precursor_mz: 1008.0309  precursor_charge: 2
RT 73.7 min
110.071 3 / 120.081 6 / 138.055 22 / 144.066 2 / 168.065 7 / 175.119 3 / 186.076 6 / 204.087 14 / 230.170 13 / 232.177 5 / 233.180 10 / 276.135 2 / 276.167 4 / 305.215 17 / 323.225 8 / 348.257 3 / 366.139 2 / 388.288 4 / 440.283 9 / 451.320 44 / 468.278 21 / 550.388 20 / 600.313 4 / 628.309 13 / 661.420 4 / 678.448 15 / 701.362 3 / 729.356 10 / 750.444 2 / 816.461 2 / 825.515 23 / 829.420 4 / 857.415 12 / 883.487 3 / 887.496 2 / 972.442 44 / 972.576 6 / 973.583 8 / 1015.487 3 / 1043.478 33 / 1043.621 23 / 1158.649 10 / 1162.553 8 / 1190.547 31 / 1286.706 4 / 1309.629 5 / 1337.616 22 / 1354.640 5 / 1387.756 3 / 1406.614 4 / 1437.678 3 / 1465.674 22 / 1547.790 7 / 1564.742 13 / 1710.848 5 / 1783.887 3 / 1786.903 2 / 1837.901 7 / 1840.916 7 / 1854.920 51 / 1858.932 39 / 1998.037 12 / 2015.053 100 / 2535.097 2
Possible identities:
- [+304.2071]-YC[+57.0215]TQDAFFQVK[+304.2071], probability 99%
Elemental formula: C80[13C]14H141N17[15N]4O25S | Intensity explained: 69% | Bond coverage: 10 of 10 | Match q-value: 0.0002 | Source protein: Delta(3,5)-Delta(2,4)-dienoyl-CoA isomerase, mitochondrial (Ech1, Q62651) | Location: 185-195 | Neutral mass: 2014.047 Da
Fragment annotation:
451.32,y1
550.39,y2
678.45,y3
825.52,y4
972.58,y5
1043.62,y6
1158.65,y7
1286.71,y8
1387.76,y9
1547.79,y10
468.28,b1
628.31,b2
729.36,b3
857.42,b4
972.44,b5
1043.48,b6
1190.55,b7
1337.62,b8
1465.67,b9
1564.74,b10
661.42,y3-17
440.28,a1
600.31,a2
701.36,a3
829.42,a4
1015.49,a6
1162.55,a7
1309.63,a8
1437.68,a9
2015.05,precursor
276.14,FQ internal
120.08,immonium F
305.22,intact tag
973.58,y5 isotope

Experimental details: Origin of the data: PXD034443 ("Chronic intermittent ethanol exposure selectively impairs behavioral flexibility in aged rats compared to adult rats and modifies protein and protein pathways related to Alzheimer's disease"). Sample organism: Rattus norvegicus. The enzyme used for digestion was trypsin. Instrument = Q Exactive HF.